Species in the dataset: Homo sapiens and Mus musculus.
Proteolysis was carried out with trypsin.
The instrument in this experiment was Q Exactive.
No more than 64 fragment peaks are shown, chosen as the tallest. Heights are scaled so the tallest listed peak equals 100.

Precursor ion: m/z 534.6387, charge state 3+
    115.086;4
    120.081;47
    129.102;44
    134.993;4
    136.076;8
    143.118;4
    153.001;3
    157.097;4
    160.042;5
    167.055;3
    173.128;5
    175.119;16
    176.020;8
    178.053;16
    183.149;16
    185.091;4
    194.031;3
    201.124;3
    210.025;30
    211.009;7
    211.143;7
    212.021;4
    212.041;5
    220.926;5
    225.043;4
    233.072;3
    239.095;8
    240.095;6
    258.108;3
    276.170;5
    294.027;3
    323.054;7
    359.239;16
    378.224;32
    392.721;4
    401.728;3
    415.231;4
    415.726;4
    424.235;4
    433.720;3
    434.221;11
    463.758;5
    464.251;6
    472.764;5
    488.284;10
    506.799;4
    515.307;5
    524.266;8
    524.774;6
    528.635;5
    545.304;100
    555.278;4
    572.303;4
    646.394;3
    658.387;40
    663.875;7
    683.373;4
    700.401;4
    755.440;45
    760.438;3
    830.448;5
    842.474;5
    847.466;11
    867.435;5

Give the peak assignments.
120.081 [F immonium] | 157.097 [int SP-CO] | 175.119 [y1+] | 183.149 [int PL-CO] | 185.091 [int SP] | 211.143 [int PL] | 258.108 [int GEA] | 276.170 [b2+] | 359.239 [y3+] | 378.224 [y7++] | 415.231 [b7-H2O++] | 415.726 [b7-NH3++] | 424.235 [b7++] | 463.758 [b8-H2O++] | 464.251 [b8-NH3++] | 472.764 [b8++] | 488.284 [y4+] | 528.635 [parent-H2O+++] | 545.304 [y5+] | 646.394 [b5+] | 658.387 [y6+] | 663.875 [y12++] | 755.440 [y7+] | 760.438 [b6+] | 830.448 [b7-NH3+] | 842.474 [y8+] | 847.466 [b7+]

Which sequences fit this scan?
- FKKLENSPLGEALR (prob. 0.99)

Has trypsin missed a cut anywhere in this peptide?
Count: 2. Location: after K2 and K3.